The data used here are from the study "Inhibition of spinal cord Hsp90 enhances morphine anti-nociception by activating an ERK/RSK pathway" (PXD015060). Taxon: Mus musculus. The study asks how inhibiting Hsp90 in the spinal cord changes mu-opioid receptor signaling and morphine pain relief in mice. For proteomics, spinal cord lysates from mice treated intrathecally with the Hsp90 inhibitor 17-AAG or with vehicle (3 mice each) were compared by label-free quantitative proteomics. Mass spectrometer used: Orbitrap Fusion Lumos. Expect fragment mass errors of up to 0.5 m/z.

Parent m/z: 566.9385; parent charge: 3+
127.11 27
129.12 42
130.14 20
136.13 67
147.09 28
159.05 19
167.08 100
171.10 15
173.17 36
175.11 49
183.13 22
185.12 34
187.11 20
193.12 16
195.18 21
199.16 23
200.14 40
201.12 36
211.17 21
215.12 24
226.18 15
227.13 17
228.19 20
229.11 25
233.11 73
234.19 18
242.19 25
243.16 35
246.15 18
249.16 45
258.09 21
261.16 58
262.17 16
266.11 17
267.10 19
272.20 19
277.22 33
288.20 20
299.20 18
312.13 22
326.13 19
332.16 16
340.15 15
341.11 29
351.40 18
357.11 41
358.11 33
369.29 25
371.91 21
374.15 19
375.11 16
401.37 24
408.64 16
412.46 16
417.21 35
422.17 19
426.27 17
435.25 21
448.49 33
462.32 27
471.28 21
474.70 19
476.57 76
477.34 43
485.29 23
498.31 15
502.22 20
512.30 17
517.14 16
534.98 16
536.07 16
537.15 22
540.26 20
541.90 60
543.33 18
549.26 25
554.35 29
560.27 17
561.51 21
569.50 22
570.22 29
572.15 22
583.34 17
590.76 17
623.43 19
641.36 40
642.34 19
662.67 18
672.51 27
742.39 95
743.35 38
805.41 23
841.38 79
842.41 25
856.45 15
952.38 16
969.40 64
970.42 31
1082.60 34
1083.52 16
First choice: (-17.03)-QMNPYIQVTSHQNR (99%)
Modifications: ammonia loss on the N-terminus
Molecular formula: C72H111N23O23S
Monoisotopic mass: 1697.7944 Da
Mass error: -0.4 ppm
Protein's organism: Mus musculus
Residues the ladder does not order: Q1-M2, Q12-N13
Assigned peaks: 175.11 -> y(1) | 417.21 -> y(3) | 554.35 -> y(4) | 641.36 -> y(5) | 742.39 -> y(6) | 841.38 -> y(7) | 969.40 -> y(8) | 485.29 -> y(8)²⁺ | 1082.60 -> y(9) | 541.90 -> y(9)²⁺ | 623.43 -> y(10)²⁺ | 448.49 -> y(11)³⁺ | 243.16 -> b(2) | 357.11 -> b(3) | 215.12 -> a(2) | 136.13 -> imm. Y | 642.34 -> y(5) M+1 | 743.35 -> y(6) M+1 | 842.41 -> y(7) M+1 | 970.42 -> y(8) M+1 | 1083.52 -> y(9) M+1